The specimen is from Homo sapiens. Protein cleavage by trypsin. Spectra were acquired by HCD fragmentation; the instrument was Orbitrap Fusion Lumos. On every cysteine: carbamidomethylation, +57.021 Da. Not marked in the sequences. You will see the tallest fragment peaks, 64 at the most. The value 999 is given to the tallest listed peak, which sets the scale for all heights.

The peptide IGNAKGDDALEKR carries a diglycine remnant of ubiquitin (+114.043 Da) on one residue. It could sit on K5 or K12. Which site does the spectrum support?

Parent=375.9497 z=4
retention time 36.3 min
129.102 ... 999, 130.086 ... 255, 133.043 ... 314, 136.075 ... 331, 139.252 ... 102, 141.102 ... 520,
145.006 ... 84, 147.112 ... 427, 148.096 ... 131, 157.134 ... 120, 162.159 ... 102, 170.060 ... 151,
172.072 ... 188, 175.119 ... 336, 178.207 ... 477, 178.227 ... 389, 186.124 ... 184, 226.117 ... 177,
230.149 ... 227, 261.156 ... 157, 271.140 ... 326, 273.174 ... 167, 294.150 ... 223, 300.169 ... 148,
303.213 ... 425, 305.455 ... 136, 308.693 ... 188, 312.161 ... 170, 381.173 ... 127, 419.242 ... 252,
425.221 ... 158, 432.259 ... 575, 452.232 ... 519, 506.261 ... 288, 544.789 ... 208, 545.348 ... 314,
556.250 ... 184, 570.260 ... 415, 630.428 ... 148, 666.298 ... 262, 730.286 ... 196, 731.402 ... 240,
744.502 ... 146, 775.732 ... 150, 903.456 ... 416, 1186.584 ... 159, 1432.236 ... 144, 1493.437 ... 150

K5 bears the modification, and the peptide is IGNAK(gg)GDDALEKR. Agreement with y(2) at 303.213, y(3) at 432.259 and y(8)++ at 452.232 is found for K5 but not for K12.

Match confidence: 99%
Annotated peaks: [(175.119, "y(1)"), (273.174, "y(4)++"), (303.213, "y(2)"), (308.693, "y(5)++"), (432.259, "y(3)"), (452.232, "y(8)++"), (545.348, "y(4)"), (731.402, "y(6)"), (903.456, "y(8)")]